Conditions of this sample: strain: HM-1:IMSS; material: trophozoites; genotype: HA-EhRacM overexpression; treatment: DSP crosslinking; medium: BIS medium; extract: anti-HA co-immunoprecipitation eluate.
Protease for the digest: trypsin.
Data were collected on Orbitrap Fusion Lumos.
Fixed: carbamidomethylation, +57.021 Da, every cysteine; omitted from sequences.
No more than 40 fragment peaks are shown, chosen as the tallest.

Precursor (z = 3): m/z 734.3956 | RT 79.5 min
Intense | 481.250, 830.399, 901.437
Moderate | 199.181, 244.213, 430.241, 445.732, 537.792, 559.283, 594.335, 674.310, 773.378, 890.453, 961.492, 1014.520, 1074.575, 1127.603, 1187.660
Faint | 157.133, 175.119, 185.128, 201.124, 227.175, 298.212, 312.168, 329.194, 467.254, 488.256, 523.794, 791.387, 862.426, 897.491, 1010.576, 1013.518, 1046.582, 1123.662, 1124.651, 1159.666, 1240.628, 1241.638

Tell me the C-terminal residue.
Arginine, symbol R.

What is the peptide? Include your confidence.
VM[Oxidation]SRPFGVALLIAGVDETGPR, probability 99%

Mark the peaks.
y8 830.399
y9 901.437
b9 2+ 481.250
b9 961.492
y10 1014.520
b10 2+ 537.792
b10 1074.575
b11 1187.660
y6 674.310
y5 559.283
b8 2+ 445.732
b11 2+ 594.335
y7 773.378
int(LL-CO) 199.181
y4 430.241
y11 1127.603
b8 890.453
int(LL) 227.175
y3 329.194
b11-CH4SO 1123.662
b7 791.387
int(AL-CO) 157.133
int(AL) 185.128
b10-CH4SO 1010.576
a10 1046.582
y1 175.119
a11 1159.666
int(ALL) 298.212
y3-NH3 312.168
b9-CH4SO 897.491

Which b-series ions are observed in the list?
b7, b8, b9, b10 and b11.

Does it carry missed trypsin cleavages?
None were missed.

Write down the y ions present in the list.
y1, y3, y4, y5, y6, y7, y8, y9, y10 and y11.

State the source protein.
Proteasome subunit alpha type-5 (EHI_004760, Q94561), residues 132 to 152.